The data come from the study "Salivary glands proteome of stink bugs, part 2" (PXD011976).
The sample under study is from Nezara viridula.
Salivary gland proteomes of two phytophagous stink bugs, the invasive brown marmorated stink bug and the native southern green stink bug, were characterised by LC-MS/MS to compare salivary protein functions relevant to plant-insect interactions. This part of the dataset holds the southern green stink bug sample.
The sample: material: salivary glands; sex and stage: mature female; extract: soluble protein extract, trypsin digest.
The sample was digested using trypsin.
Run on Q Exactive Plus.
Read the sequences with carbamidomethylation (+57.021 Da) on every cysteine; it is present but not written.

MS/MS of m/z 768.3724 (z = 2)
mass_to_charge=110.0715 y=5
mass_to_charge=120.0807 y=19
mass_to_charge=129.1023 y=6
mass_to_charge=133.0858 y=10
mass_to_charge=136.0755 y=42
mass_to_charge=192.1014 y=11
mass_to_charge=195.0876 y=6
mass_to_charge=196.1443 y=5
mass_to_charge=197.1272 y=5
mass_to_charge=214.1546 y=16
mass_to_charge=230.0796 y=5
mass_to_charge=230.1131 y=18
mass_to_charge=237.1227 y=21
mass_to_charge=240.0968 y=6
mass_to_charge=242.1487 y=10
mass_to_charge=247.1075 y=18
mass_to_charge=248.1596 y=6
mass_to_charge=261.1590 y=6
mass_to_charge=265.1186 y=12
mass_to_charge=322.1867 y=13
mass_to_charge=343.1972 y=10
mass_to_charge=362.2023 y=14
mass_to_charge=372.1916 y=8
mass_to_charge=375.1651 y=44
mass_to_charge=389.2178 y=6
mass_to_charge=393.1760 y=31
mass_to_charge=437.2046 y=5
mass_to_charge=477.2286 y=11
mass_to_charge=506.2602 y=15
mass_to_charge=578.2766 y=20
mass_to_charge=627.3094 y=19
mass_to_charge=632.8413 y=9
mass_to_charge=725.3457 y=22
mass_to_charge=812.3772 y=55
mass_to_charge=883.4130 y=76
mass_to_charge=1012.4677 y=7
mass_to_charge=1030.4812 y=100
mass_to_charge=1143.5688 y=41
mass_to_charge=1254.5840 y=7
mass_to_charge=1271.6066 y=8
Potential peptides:
1. YTQLFASFTDNTK (confidence 0.99)
PTMs: none
Calculated mass: 1534.7304 Da
Precursor error: -0.1 ppm
Share of listed intensity explained: 86%
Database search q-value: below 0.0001
Taxon: Nezara viridula
What each peak is:
y2+	248.1596
y3+	362.2023
y4+	477.2286
y5+	578.2766
y6+	725.3457
y7+	812.3772
y8+	883.4130
y9+	1030.4812
y10+	1143.5688
b2+	265.1186
b3+	393.1760
b4+	506.2602
y1-H2O+	129.1023
y9-H2O+	1012.4677
y11-H2O++	627.3094
b2-H2O+	247.1075
b3-H2O+	375.1651
a2+	237.1227
QL-CO internal	214.1546
TQ internal	230.1131
QL internal	242.1487
LF internal	261.1590
TQL internal	343.1972
QLF internal	389.2178
Imm-F	120.0807
Imm-Y	136.0755